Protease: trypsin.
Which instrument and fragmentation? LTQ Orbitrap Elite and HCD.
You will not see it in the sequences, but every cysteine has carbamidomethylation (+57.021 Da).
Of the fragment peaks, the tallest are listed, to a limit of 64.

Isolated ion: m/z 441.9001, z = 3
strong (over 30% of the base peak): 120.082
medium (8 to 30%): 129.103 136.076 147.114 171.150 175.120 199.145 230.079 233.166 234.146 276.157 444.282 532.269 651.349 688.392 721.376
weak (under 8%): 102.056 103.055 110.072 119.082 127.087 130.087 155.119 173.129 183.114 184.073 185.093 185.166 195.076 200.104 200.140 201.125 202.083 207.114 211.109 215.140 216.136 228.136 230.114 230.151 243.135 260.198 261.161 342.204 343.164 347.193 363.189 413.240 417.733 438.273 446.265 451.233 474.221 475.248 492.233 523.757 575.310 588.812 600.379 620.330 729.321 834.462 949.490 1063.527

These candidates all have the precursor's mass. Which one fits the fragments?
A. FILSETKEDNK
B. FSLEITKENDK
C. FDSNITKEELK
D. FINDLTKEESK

D fits best. Matched b and y ion counts: 5 for A, 2 for B, 3 for C and 14 for D.

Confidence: almost certain, 99%
Assigned peaks: y(1) = 147.114, y(2) = 234.146, y(3) = 363.189, y(4) = 492.233, y(5) = 620.330, y(6) = 721.376, y(7) = 834.462, y(7)(2+) = 417.733, y(8) = 949.490, y(8)(2+) = 475.248, y(9) = 1063.527, y(9)(2+) = 532.269, y(10)(2+) = 588.812, b(2) = 261.161, y(1)-H2O = 129.103, y(1)-NH3 = 130.087, y(2)-H2O = 216.136, y(4)-H2O = 474.221, y(9)-NH3(2+) = 523.757, a(2) = 233.166, int IN-CO = 200.140, int ND-CO = 202.083, int LT = 215.140, int IN = 228.136, int ND = 230.079, int TK = 230.151, int IND = 343.164, Imm-E = 102.056, Imm-F = 120.082